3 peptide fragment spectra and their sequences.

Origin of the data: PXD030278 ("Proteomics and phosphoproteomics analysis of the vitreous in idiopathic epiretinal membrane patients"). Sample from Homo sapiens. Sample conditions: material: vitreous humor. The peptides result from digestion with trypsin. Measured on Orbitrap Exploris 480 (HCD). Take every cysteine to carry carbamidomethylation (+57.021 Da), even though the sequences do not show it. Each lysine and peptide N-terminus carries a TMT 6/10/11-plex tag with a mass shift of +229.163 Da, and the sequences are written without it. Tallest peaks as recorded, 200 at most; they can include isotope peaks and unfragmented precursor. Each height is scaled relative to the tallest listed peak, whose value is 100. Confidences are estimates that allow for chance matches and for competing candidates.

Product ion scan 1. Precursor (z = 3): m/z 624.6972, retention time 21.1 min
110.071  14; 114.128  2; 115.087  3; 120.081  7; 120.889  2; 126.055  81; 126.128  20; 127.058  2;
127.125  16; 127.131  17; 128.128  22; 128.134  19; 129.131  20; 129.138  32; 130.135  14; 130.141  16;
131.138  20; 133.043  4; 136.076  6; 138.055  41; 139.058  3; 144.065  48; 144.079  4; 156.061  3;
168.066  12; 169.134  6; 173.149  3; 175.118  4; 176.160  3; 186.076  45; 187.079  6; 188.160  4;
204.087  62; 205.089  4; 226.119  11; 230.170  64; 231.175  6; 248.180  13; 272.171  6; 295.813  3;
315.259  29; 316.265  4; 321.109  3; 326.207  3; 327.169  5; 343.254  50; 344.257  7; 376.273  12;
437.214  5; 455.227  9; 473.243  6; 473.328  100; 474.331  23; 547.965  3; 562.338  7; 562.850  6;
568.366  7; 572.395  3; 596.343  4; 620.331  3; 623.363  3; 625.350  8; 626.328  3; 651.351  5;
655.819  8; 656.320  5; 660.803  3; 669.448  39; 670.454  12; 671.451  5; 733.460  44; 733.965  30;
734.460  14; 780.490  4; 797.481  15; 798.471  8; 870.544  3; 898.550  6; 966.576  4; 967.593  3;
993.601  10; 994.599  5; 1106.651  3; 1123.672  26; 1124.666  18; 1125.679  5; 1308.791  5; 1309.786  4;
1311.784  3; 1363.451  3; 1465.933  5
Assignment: IPQT(+406.16)QPVPK, 0.90
PTMs: O-linked sugar of composition HexNAc2 on T4
Precursor mass error: +2.2 ppm
Residues whose order the peaks leave open: P2-Q3, T4-Q5
Peak labels: y(1) at 376.273; y(2) at 473.328; y(3) at 572.395; y(4) at 669.448; y(6) at 898.550; y(8) at 1123.672; y(8)^2 at 562.338; b(1) at 343.254; b(3) at 568.366; b(5) at 797.481; b(7) at 993.601; y(5)-NH3 at 780.490; y(8)-NH3 at 1106.651; a(1) at 315.259; HexNAc fragment oxonium at 138.055; HexNAc fragment oxonium at 144.065; HexNAc-2H2O oxonium at 168.066; HexNAc-H2O oxonium at 186.076; HexNAc oxonium at 204.087; Y0^2 at 733.460; Y0 at 1465.933; int(PQ) at 226.119; int(PQT) at 327.169; int(PQTQ) at 455.227; intact tag at 230.170; tag reporter at 126.128; tag reporter at 127.125; tag reporter at 127.131; tag reporter at 128.128; tag reporter at 128.134; tag reporter at 129.131; tag reporter at 129.138; tag reporter at 130.135; tag reporter at 130.141; tag reporter at 131.138; HexNAc fragment oxonium M+1 at 139.058; HexNAc-H2O oxonium M+1 at 187.079; HexNAc oxonium M+1 at 205.089; intact tag M+1 at 231.175; a(1) M+1 at 316.265; b(1) M+1 at 344.257; y(2) M+1 at 474.331; y(4) M+1 at 670.454; y(4) M+2 at 671.451; Y0^2 M+1 at 733.965; Y0^2 M+2 at 734.460; b(7) M+1 at 994.599; y(8) M+1 at 1124.666; y(8) M+2 at 1125.679

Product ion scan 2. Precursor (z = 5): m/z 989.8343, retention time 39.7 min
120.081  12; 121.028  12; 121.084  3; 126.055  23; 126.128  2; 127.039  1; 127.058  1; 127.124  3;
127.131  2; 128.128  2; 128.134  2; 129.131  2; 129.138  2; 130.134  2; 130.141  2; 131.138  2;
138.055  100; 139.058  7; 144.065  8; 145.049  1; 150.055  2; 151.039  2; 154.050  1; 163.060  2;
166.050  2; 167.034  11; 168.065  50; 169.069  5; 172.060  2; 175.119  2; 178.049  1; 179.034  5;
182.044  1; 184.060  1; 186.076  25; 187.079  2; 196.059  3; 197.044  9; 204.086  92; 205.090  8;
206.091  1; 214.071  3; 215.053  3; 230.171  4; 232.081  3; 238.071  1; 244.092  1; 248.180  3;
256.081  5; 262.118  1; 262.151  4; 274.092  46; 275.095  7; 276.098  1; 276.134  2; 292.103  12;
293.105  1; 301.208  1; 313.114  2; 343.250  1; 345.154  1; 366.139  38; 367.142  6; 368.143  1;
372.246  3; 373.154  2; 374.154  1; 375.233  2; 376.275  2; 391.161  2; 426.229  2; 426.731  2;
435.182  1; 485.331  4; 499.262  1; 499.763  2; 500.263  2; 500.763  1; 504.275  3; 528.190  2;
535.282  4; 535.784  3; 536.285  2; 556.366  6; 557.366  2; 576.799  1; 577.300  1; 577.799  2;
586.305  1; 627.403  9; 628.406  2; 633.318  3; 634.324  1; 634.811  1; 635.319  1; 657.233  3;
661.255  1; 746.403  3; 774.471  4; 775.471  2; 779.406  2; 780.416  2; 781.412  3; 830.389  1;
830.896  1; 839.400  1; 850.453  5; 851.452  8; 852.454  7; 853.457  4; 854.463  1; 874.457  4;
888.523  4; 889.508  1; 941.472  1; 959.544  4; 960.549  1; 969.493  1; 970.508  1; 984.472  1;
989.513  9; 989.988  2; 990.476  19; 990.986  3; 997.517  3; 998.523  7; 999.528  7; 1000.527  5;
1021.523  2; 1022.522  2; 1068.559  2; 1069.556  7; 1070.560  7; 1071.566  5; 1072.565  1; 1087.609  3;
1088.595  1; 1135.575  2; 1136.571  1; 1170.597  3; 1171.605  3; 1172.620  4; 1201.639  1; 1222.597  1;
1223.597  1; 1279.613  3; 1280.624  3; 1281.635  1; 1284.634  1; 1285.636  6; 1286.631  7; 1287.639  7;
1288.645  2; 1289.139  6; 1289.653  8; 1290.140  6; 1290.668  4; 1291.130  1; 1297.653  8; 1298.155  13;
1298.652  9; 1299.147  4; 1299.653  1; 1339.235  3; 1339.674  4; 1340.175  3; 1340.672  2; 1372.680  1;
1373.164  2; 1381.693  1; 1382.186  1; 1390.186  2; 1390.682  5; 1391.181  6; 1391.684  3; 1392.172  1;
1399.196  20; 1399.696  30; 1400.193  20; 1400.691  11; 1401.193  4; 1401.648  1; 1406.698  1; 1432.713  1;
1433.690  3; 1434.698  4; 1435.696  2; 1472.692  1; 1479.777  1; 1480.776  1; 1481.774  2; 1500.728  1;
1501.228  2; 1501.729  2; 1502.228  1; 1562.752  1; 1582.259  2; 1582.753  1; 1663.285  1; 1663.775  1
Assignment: AALAAFNAQNNGSNFQLEEISR carrying about 2351 Da of N-glycan of unsettled composition, 0.90
Peak labels: y(1) at 175.119; y(2) at 262.151; y(3) at 375.233; y(4) at 504.275; y(5) at 633.318; y(6) at 746.403; y(7) at 874.457; y(8) at 1021.523; y(9) at 1135.575; y(10) at 1222.597; y(11) at 1279.613; b(1) at 301.208; b(2) at 372.246; b(3) at 485.331; b(4) at 556.366; b(5) at 627.403; b(6) at 774.471; b(7) at 888.523; b(8) at 959.544; b(9) at 1087.609; HexNAc fragment oxonium at 138.055; HexNAc fragment oxonium at 144.065; HexNAc-2H2O oxonium at 168.065; HexNAc-H2O oxonium at 186.076; HexNAc oxonium at 204.086; HexHexNAc oxonium at 366.139; Hex2HexNAc oxonium at 528.190; Y0^2 at 1297.653; Y1^2 at 1399.196; Y2^2 at 1500.728; int(FN) at 262.118; int(FQ) at 276.134; immonium F at 120.081; intact tag at 230.171; tag reporter at 126.128; tag reporter at 127.124; tag reporter at 127.131; tag reporter at 128.128; tag reporter at 128.134; tag reporter at 129.131; tag reporter at 129.138; tag reporter at 130.134; tag reporter at 130.141; tag reporter at 131.138; immonium F M+1 at 121.084; HexNAc fragment oxonium M+1 at 139.058; HexNAc-2H2O oxonium M+1 at 169.069; HexNAc-H2O oxonium M+1 at 187.079; HexNAc oxonium M+1 at 205.090; HexNAc oxonium M+2 at 206.091; HexHexNAc oxonium M+1 at 367.142; HexHexNAc oxonium M+2 at 368.143; b(4) M+1 at 557.366; b(5) M+1 at 628.406; y(5) M+1 at 634.324; b(6) M+1 at 775.471; b(8) M+1 at 960.549; y(8) M+1 at 1022.522; y(9) M+1 at 1136.571; y(10) M+1 at 1223.597; y(11) M+1 at 1280.624; y(11) M+2 at 1281.635; Y0^2 M+1 at 1298.155; Y0^2 M+2 at 1298.652; Y0^2 M+3 at 1299.147; Y1^2 M+1 at 1399.696; Y1^2 M+2 at 1400.193; Y1^2 M+3 at 1400.691; Y2^2 M+1 at 1501.228; Y2^2 M+2 at 1501.729; Y2^2 M+3 at 1502.228

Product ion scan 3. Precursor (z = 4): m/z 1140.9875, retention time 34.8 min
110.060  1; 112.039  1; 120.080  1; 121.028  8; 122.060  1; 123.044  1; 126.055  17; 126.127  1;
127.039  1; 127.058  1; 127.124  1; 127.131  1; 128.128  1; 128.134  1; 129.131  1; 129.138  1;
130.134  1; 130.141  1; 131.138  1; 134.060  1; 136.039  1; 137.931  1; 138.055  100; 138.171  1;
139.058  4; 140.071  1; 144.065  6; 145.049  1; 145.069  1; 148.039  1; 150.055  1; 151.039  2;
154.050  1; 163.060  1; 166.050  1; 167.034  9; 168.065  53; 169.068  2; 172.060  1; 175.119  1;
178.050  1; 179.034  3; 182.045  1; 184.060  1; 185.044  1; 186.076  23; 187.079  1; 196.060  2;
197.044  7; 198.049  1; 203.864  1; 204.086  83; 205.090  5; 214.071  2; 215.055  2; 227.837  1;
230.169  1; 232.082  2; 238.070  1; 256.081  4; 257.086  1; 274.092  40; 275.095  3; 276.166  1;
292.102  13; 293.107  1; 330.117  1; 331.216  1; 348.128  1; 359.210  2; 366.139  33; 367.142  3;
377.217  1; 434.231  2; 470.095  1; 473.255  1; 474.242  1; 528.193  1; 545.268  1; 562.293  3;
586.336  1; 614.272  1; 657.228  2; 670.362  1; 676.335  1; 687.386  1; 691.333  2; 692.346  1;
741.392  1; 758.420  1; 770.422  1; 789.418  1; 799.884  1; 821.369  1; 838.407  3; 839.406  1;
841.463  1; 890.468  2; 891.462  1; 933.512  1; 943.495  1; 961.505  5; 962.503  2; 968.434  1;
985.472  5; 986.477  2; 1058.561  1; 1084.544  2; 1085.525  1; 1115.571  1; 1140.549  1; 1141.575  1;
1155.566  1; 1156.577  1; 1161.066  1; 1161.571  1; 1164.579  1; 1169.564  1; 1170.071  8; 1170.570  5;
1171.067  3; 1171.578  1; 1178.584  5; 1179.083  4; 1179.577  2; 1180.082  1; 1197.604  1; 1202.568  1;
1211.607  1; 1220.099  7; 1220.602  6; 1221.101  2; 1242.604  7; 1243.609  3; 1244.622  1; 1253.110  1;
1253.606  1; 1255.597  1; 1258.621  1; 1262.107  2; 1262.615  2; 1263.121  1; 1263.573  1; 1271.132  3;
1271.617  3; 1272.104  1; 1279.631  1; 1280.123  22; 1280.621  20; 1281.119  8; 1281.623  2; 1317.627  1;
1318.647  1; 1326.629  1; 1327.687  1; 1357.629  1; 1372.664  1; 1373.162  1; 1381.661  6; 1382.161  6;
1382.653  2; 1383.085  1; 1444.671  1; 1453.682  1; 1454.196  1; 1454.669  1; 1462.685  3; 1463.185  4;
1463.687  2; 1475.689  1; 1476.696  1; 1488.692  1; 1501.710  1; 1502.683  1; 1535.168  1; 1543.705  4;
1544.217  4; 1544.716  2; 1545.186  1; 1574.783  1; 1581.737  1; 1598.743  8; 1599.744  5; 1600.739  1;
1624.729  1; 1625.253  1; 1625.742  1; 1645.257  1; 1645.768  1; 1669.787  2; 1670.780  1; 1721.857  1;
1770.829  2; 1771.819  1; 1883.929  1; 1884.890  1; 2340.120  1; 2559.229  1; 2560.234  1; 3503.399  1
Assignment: EN(+2204.77)LTAPGSDSAVFFEQGTTR, 0.90
PTMs: an N-glycan of composition HexNAc4Hex5NeuAc2 on N2
Precursor mass error: -1.3 ppm
Residues whose order the peaks leave open: N2-L3, P6-S8, S10-A11, G17-T19
Peak labels: y(1) at 175.119; y(4) at 434.231; y(5) at 562.293; y(6) at 691.333; y(7) at 838.407; y(8) at 985.472; y(9) at 1084.544; y(11) at 1242.604; y(12) at 1357.629; y(15) at 1598.743; y(16) at 1669.787; y(17) at 1770.829; b(1) at 359.210; y(5)-NH3 at 545.268; HexNAc fragment oxonium at 138.055; HexNAc fragment oxonium at 144.065; HexNAc-2H2O oxonium at 168.065; HexNAc-H2O oxonium at 186.076; HexNAc oxonium at 204.086; NeuAc-H2O oxonium at 274.092; NeuAc oxonium at 292.102; HexHexNAc oxonium at 366.139; Hex2HexNAc oxonium at 528.193; HexHexNAcNeuAc oxonium at 657.228; Y0^2 at 1178.584; Y1^2 at 1280.123; Y2^2 at 1381.661; Y3^2 at 1462.685; Y4^2 at 1543.705; Y5^2 at 1624.729; Y1 at 2559.229; intact tag at 230.169; tag reporter at 126.127; tag reporter at 127.124; tag reporter at 127.131; tag reporter at 128.128; tag reporter at 128.134; tag reporter at 129.131; tag reporter at 129.138; tag reporter at 130.134; tag reporter at 130.141; tag reporter at 131.138; HexNAc fragment oxonium M+1 at 139.058; HexNAc fragment oxonium M+1 at 145.069; HexNAc-2H2O oxonium M+1 at 169.068; HexNAc-H2O oxonium M+1 at 187.079; HexNAc oxonium M+1 at 205.090; NeuAc-H2O oxonium M+1 at 275.095; NeuAc oxonium M+1 at 293.107; HexHexNAc oxonium M+1 at 367.142; y(7) M+1 at 839.406; y(8) M+1 at 986.477; Y0^2 M+1 at 1179.083; Y0^2 M+2 at 1179.577; Y0^2 M+3 at 1180.082; y(11) M+1 at 1243.609; y(11) M+2 at 1244.622; Y1^2 M+1 at 1280.621; Y1^2 M+2 at 1281.119; Y1^2 M+3 at 1281.623; Y2^2 M+1 at 1382.161; Y2^2 M+2 at 1382.653; Y3^2 M+1 at 1463.185; Y3^2 M+2 at 1463.687; Y4^2 M+1 at 1544.217; Y4^2 M+2 at 1544.716; y(15) M+1 at 1599.744; y(15) M+2 at 1600.739; y(16) M+1 at 1670.780; y(17) M+1 at 1771.819; Y1 M+1 at 2560.234